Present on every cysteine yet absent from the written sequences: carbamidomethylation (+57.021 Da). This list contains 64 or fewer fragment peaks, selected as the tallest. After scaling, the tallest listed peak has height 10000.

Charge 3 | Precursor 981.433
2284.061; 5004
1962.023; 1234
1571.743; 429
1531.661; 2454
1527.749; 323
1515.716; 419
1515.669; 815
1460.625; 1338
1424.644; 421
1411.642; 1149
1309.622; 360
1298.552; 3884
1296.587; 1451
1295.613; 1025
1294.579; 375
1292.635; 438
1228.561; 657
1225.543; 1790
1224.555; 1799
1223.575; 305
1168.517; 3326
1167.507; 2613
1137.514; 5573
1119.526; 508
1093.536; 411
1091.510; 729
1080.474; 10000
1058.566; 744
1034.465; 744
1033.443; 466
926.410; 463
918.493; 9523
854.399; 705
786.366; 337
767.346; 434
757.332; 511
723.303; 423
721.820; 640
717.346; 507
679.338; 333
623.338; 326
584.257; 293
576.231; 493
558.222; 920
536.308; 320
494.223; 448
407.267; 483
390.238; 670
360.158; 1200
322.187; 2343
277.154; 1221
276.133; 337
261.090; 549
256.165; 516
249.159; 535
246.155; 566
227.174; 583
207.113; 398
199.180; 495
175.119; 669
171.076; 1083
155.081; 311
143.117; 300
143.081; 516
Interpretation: SFLM(ox)HTGAGDQGGGQALMSPGSCLEDFR
Reliability: 0.90
Also possible: none close
PTMs: oxidation on M4 | Chemical formula: C122H188N36O43S3 | Matched intensity: 41% | Cleavages seen: 11 of 27 | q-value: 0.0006 | From protein: Collagen alpha-4(IV) chain (COL4A4, P53420) | Location: 1600-1627 | Species: Homo sapiens | Termini: one end was not made by the enzyme | Order taken from the database: S1-M4, H5-D10, Q11-Q15, P20-G21, S22-C23, L24-D26
Marked peaks:
2284.061; 5004 (none)
1962.023; 1234 (none)
1571.743; 429 (none)
1531.661; 2454 (b16)
1527.749; 323 (none)
1515.716; 419 (none)
1515.669; 815 (none)
1460.625; 1338 (b15)
1424.644; 421 (none)
1411.642; 1149 (y12)
1309.622; 360 (none)
1298.552; 3884 (y11)
1296.587; 1451 (none)
1295.613; 1025 (none)
1294.579; 375 (none)
1292.635; 438 (none)
1228.561; 657 (none)
1225.543; 1790 (none)
1224.555; 1799 (y24^2+)
1223.575; 305 (none)
1168.517; 3326 (y10 isotope)
1167.507; 2613 (y10)
1137.514; 5573 (none)
1119.526; 508 (none)
1093.536; 411 (none)
1091.510; 729 (none)
1080.474; 10000 (y9)
1058.566; 744 (none)
1034.465; 744 (none)
1033.443; 466 (b10)
926.410; 463 (y7)
918.493; 9523 (none)
854.399; 705 (none)
786.366; 337 (none)
767.346; 434 (none)
757.332; 511 (b16-H2O^2+)
723.303; 423 (none)
721.820; 640 (b15-H2O^2+)
717.346; 507 (none)
679.338; 333 (y5)
623.338; 326 (none)
584.257; 293 (y10^2+)
576.231; 493 (none)
558.222; 920 (none)
536.308; 320 (none)
494.223; 448 (none)
407.267; 483 (none)
390.238; 670 (none)
360.158; 1200 (none)
322.187; 2343 (y2)
277.154; 1221 (none)
276.133; 337 (none)
261.090; 549 (none)
256.165; 516 (none)
249.159; 535 (none)
246.155; 566 (none)
227.174; 583 (none)
207.113; 398 (a2)
199.180; 495 (none)
175.119; 669 (y1)
171.076; 1083 (none)
155.081; 311 (none)
143.117; 300 (none)
143.081; 516 (none)

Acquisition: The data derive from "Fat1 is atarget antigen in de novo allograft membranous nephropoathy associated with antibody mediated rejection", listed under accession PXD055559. The sample was taken from Homo sapiens. Conditions of this sample: material: kidney allograft glomeruli (laser-microdissected, FFPE). The sample was digested using trypsin. For these measurements the instrument was Q Exactive.